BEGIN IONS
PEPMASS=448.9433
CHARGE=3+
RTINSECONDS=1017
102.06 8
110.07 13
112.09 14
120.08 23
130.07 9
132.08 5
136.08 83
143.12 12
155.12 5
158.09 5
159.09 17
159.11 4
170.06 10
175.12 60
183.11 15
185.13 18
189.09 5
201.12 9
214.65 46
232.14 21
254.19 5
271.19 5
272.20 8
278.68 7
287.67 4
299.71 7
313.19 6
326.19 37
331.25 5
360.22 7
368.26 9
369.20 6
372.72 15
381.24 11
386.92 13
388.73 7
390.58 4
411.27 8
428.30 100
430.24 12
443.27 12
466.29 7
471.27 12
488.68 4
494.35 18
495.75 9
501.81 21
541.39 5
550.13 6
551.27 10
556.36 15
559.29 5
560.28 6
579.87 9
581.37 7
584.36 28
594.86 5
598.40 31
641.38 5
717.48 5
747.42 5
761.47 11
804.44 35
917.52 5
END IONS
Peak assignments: {"428.30": "y3", "136.08": "immonium Y", "175.12": "y1", "214.65": "y3^2", "326.19": "b2-NH3", "804.44": "b7", "598.40": "y5", "584.36": "b5", "501.81": "y9^2", "159.09": "immonium W", "372.72": "y6-NH3^2", "556.36": "a5", "112.09": "immonium R-NH3", "386.92": "y10^3", "443.27": "p-NH3^3", "471.27": "b4", "381.24": "y6^2", "761.47": "y6", "579.87": "y10^2", "411.27": "y3-NH3", "299.71": "y5^2", "466.29": "y8^2", "581.37": "y5-NH3", "541.39": "y4", "158.09": "y1-NH3", "747.42": "b6", "254.19": "int PK(me2)", "331.25": "y2", "917.52": "b8"}
Assignment: WK(me2)AGLYGLPK(me2)R, 0.90
Modified residues: dimethylation on K2 and dimethylation on K10 | Formula: C66H105N17O13 | Mass error: +0.2 ppm | Share of listed intensity explained: 67% | Source protein: Fatty acid synthase (Fasn, P19096) | Species: Mus musculus | Precursor neutral mass: 1343.808 Da | Order taken from the database: none

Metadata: The sample was taken from Mus musculus. Sample details: strain: C57BL/6; material: liver; health: healthy adult male; extract: tryptic and Lys-C peptides; mix: light and heavy dimethyl-labelled liver digest 1:1. The digestion used trypsin. Analysis was carried out on Q Exactive.